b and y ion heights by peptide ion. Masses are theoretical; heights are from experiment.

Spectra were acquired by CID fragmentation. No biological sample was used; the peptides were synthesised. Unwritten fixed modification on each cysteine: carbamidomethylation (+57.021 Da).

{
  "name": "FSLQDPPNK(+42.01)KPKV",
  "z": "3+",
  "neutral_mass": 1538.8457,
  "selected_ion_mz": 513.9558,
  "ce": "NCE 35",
  "mz_values": [949.583,696.896,688.330,653.380,596.838,591.277,532.809,476.250,475.295,426.769,235.108],
  "intensity_values": [20,140,20,320,100,310,60,420,1000,30,40],
  "annotation": ["y8","y12 2+","b6","y11 2+","y10 2+","b5","y9 2+","b4","y8 2+","y7 2+","b2"]
}

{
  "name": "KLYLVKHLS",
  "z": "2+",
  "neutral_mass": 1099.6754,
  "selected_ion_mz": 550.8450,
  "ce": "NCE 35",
  "mz_values": [995.640,972.588,882.556,859.504,745.497,696.440,617.402,583.356,518.334,498.324,486.797,484.288,441.782,430.255,405.250,356.193,242.648,242.186,219.134],
  "intensity_values": [20,230,60,450,240,160,380,180,130,1000,160,670,140,50,70,210,20,60,60],
  "annotation": ["b8","y8","b7","y7","b6","y6","b5","y5","b4","b8 2+","y8 2+","y4","b7 2+","y7 2+","b3","y3","y4 2+","b2","y2"]
}

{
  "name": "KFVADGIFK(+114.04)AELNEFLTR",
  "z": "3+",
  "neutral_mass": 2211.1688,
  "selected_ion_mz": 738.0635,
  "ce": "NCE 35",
  "mz_values": [1481.775,1433.779,1334.706,1320.695,1191.652,1120.615,1092.568,1042.544,1021.531,1019.536,969.012,919.476,912.470,892.489,883.957,878.477,838.936,826.444,779.405,774.414,741.391,731.409,717.393,667.857,665.362,660.851,618.325,596.330,561.303,546.788,536.319,511.269,446.276,439.742,390.206,389.251,375.239,276.171],
  "intensity_values": [40,10,50,10,40,90,630,610,620,120,310,380,180,840,210,490,220,110,1000,160,30,360,630,440,450,170,100,80,540,60,540,20,140,20,160,240,140,230],
  "annotation": ["y11","b12","y10","b11","b10","b9","y9","y17 2+","y8","b17 2+","y16 2+","y15 2+","b15 2+","y7","y14 2+","b8","b14 2+","y13 2+","y6","b13 2+","y11 2+","b7","b12 2+","y10 2+","y5","b11 2+","b6","b10 2+","b5","y9 2+","y4","y8 2+","b4","b8 2+","y6 2+","y3","b3","b2"]
}

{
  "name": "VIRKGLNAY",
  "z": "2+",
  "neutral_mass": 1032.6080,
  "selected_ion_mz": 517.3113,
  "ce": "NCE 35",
  "mz_values": [934.547,852.541,821.463,781.504,667.461,665.362,554.377,537.267,497.356,480.245,467.777,426.774,411.235,391.256,369.261,367.161,334.234,333.184,253.118,213.160,182.081],
  "intensity_values": [20,120,200,180,370,200,70,20,170,20,700,1000,70,160,420,70,70,100,130,110,210],
  "annotation": ["y8","b8","y7","b7","b6","y6","b5","y5","b4","y4","y8 2+","b8 2+","y7 2+","b7 2+","b3","y3","b6 2+","y6 2+","y2","b2","y1"]
}

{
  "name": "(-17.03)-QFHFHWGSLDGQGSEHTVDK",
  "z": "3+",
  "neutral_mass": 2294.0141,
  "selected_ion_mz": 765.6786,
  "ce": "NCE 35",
  "mz_values": [1696.714,1480.639,1429.655,1423.618,1372.634,1295.559,1285.602,1238.538,1172.518,1123.511,1092.498,1074.962,1057.491,1018.964,1017.448,1010.427,1000.469,967.914,950.435,923.395,917.390,876.900,872.411,866.373,848.861,815.389,808.371,784.339,740.823,728.357,715.331,712.313,686.821,680.294,648.283,643.305,619.773,599.315,586.763,562.259,543.235,529.249,505.717,500.738,462.256,436.709,433.690,408.198,396.167,364.682,361.208,340.651,300.161,262.140,259.108,231.632],
  "intensity_values": [10,10,40,60,10,90,30,410,290,60,40,770,430,100,210,170,100,110,500,160,390,740,1000,290,140,240,270,70,170,230,400,450,100,630,320,130,580,290,170,80,290,640,190,40,280,160,50,50,380,20,100,20,30,110,20,10],
  "annotation": ["b15","b13","y14","b12","y13","b11","y12","b10","y11","b9","y19 2+","b19 2+","y10","y18 2+","b18 2+","b8","y9","b17 2+","y17 2+","b7","b16 2+","y16 2+","y8","b6","b15 2+","y7","y15 2+","b14 2+","b13 2+","y6","y14 2+","b12 2+","y13 2+","b5","b11 2+","y12 2+","b10 2+","y5","y11 2+","b9 2+","b4","y10 2+","b8 2+","y9 2+","y4","y8 2+","b6 2+","y7 2+","b3","y6 2+","y3","b5 2+","y5 2+","y2","b2","y4 2+"]
}

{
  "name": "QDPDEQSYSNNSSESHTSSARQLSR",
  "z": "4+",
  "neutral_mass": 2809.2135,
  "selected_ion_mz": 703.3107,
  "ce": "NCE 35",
  "mz_values": [1050.401,1049.481,1005.965,963.369,924.433,894.726,880.917,856.383,823.896,800.306,785.690,766.874,742.676,730.432,723.358,713.274,679.842,670.979,659.395,616.625,615.321,587.614,585.215,571.805,549.600,511.585,503.294,452.752,244.093],
  "intensity_values": [18,73,73,36,309,36,182,1000,218,36,91,273,291,18,291,18,109,309,73,636,91,146,55,36,73,36,55,36,36],
  "annotation": ["b9","y19 2+","y18 2+","b8","y17 2+","y24 3+","y16 2+","y23 3+","y15 2+","b7","y21 3+","y14 2+","y20 3+","y6","y13 2+","b6","y12 2+","y18 3+","y5","y17 3+","y11 2+","y16 3+","b5","y10 2+","y15 3+","y14 3+","y4","y8 2+","b2"]
}

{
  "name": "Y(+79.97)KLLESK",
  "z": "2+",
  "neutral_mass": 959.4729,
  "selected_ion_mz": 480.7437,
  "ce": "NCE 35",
  "mz_values": [814.375,727.343,717.451,598.300,589.356,485.216,476.271,372.132,364.175,363.187,359.229,234.145,147.113],
  "intensity_values": [80,1000,20,170,310,30,70,260,20,150,20,860,50],
  "annotation": ["b6","b5","y6","b4","y5","b3","y4","b2","b5 2+","y3","y6 2+","y2","y1"]
}